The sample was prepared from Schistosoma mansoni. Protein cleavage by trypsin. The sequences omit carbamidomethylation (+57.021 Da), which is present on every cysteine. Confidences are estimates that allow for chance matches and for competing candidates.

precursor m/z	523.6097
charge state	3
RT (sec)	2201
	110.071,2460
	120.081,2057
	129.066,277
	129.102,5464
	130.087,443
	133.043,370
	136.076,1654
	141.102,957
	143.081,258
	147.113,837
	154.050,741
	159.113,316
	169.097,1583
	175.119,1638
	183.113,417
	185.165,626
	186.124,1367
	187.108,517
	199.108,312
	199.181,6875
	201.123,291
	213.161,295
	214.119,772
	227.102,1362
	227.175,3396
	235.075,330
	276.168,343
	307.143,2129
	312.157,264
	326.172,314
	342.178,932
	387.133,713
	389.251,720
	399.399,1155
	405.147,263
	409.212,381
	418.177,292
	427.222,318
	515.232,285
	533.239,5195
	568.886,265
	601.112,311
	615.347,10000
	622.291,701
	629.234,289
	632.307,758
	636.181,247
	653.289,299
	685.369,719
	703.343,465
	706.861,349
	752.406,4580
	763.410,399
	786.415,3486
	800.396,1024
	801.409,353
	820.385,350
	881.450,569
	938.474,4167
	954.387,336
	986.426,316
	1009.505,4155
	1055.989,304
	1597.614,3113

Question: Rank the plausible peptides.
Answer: LLVSM(ox)AGEHPELTR
Match probability: 99%
Alternative assignments: n/a

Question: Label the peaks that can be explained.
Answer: 175.119 -> y1+ | 276.168 -> y2+ | 389.251 -> y3+ | 615.347 -> y5+ | 752.406 -> y6+ | 881.450 -> y7+ | 938.474 -> y8+ | 1009.505 -> y9+ | 622.291 -> y11++ | 227.175 -> b2+ | 186.124 -> y3-H2O++ | 199.181 -> a2+ | 129.066 -> AG internal | 159.113 -> VS-CO internal | 169.097 -> VS-H2O internal | 185.165 -> LV-CO internal | 187.108 -> VS internal | 199.108 -> PE-CO internal | 213.161 -> LV internal | 227.102 -> PE internal | 235.075 -> SM(ox) internal | 405.147 -> M(ox)AGE internal | 110.071 -> imm. H

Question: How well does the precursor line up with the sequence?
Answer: The m/z should be 523.6082 in theory, so the error is +2.8 ppm.

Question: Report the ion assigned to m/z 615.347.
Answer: The peak at m/z 615.347 is y5+: the last 5 residues (PELTR), charge 1+.